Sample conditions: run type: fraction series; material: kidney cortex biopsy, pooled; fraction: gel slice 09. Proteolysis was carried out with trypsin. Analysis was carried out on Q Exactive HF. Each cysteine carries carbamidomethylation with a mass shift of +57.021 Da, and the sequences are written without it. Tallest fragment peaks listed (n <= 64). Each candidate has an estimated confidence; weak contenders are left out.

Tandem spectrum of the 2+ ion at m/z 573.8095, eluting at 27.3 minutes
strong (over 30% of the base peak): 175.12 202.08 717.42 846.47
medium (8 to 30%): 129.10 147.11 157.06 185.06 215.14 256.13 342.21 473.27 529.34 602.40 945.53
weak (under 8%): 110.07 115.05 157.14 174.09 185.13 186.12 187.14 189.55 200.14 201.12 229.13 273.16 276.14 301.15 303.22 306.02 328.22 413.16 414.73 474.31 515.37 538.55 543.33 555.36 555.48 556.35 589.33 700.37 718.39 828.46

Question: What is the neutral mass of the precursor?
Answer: 1145.604 Da, which is the difference m/z − 1.00728 multiplied by 2.

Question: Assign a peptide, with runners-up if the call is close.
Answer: SNVEDSIVRK, probability 99%

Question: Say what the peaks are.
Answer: 129.10 (y1-H2O); 147.11 (y1); 174.09 (a2); 185.06 (b2-NH3); 201.12 (SI internal); 202.08 (b2); 273.16 (a3); 301.15 (b3); 303.22 (y2); 413.16 (b4-NH3); 414.73 (y7-H2O^2); 473.27 (y8^2); 515.37 (y4); 602.40 (y5); 717.42 (y6); 828.46 (y7-H2O); 846.47 (y7); 945.53 (y8)

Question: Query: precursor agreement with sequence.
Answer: The theoretical value, m/z 573.8093, yields a relative error of +0.3 ppm.

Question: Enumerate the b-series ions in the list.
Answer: b2 and b3.

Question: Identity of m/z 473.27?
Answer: m/z 473.27 corresponds to y8^2, i.e. the last 8 residues (VEDSIVRK), charge 2+.

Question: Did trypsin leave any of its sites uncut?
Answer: 1, located after R9.